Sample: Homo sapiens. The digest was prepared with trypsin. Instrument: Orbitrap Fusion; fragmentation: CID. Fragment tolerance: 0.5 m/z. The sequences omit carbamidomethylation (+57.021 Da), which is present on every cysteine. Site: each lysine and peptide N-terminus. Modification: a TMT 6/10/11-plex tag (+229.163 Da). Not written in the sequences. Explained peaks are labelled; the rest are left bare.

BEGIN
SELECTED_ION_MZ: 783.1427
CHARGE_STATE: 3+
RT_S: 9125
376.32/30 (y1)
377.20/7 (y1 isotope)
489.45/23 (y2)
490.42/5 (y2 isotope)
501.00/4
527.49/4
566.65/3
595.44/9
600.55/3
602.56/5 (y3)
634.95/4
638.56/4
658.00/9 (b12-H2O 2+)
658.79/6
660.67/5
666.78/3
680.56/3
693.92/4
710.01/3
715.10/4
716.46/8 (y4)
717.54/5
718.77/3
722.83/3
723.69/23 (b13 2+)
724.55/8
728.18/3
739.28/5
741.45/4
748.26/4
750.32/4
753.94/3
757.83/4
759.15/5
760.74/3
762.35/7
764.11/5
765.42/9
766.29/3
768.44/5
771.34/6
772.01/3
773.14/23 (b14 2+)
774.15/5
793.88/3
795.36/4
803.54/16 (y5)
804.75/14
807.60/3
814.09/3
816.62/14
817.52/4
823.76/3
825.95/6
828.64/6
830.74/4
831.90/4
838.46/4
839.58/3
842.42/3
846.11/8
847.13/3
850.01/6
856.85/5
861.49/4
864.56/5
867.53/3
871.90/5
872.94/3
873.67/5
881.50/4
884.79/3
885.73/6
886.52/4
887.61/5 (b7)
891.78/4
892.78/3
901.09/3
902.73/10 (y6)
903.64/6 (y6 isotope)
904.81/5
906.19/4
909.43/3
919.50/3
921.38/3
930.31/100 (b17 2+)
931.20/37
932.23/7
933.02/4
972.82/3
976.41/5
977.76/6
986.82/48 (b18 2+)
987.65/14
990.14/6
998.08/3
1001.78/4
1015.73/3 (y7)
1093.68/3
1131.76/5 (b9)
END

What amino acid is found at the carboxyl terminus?
Lysine, K.

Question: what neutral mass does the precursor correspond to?
First m/z − 1.00728, then × 3: 2346.406 Da.

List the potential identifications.
* IGFLGLGLMGSGIVSNLLK | 0.99

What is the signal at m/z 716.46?
m/z 716.46 = y4; the last 4 residues (NLLK), charge 1+.

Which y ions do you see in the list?
y1, y2, y3, y4, y5, y6 and y7.